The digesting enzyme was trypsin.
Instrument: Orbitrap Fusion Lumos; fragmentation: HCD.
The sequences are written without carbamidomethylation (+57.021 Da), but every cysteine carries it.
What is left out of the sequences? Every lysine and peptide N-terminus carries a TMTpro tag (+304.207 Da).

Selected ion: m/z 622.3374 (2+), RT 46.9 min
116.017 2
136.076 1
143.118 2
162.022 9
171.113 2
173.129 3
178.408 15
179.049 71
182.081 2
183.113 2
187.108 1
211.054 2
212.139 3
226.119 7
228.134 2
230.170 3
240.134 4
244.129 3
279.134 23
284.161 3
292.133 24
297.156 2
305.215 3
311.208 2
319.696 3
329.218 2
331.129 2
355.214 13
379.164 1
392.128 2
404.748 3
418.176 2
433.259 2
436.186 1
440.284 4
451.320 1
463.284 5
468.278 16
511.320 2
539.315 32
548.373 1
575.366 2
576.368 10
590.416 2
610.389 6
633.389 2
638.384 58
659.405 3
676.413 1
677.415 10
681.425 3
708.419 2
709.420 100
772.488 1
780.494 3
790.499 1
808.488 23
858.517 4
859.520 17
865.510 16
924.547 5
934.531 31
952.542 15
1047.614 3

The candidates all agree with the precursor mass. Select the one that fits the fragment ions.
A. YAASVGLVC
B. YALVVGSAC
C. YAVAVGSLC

Option C.

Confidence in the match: confident, 99%
Peaks accounted for: b_4 (709.420), y_1 (179.049), b_3 (638.384), b_2 (539.315), b_7-H2O (934.531), y_2 (292.133), b_5 (808.488), b_1 (468.278), b_6 (865.510), b_7 (952.542), VGS-H2O internal (226.119), a_3 (610.389), a_7 (924.547), a_1 (440.284), VGS internal (244.129), tag ion (305.215), a_5 (780.494), a_4 (681.425), b_8-H2O (1047.614), a_2 (511.320), AV-CO internal (143.118), AVG internal (228.134), y_4-H2O (418.176), AV internal (171.113), y_4 (436.186), Imm-Y (136.076), y_3 (379.164)